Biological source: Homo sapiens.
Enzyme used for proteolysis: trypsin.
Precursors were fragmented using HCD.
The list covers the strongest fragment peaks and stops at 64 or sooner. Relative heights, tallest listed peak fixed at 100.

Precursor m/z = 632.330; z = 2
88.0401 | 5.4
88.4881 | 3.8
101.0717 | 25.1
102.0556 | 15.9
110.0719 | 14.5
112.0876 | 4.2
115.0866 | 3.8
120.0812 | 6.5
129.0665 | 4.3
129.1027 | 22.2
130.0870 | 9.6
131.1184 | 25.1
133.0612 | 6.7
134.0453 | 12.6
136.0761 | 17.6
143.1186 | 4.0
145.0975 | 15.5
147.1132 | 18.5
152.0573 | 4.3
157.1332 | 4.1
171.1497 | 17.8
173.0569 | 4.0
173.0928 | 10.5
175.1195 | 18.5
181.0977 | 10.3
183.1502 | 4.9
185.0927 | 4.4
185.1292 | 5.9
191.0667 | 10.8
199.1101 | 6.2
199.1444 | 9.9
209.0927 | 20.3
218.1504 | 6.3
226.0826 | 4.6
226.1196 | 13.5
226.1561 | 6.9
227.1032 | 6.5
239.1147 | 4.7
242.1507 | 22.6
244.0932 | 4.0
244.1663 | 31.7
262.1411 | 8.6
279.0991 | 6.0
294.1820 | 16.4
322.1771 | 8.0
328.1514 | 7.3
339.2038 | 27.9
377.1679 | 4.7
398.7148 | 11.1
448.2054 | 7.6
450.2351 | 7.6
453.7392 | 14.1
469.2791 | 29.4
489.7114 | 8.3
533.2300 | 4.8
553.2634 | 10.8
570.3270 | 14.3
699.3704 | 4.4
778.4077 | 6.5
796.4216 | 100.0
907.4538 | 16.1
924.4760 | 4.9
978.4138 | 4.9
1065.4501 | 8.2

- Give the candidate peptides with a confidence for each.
  EPIQPETPQPK [0.99]

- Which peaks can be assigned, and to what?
  101.0717 -> imm(Q), 102.0556 -> a1, 129.1027 -> y1-H2O, 130.0870 -> y1-NH3, 147.1132 -> y1, 199.1101 -> a2, 209.0927 -> b2-H2O, 226.1196 -> QP internal, 226.1561 -> y2-H2O, 227.1032 -> b2, 242.1507 -> IQ internal, 244.1663 -> y2, 322.1771 -> b3-H2O, 328.1514 -> PET internal, 339.2038 -> PIQ internal, 398.7148 -> y7++, 450.2351 -> b4-H2O, 453.7392 -> y8-H2O++, 469.2791 -> y4, 553.2634 -> PETPQ internal, 570.3270 -> y5, 699.3704 -> y6, 778.4077 -> y7-H2O, 796.4216 -> y7, 907.4538 -> y8-NH3, 924.4760 -> y8

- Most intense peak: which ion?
  Ion: y7. m/z: 796.4216. Corresponds to the last 7 residues (PETPQPK), charge 1+.

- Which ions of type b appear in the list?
  b2.

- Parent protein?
  DNA primase large subunit (PRIM2, P49643), residues 464 to 474.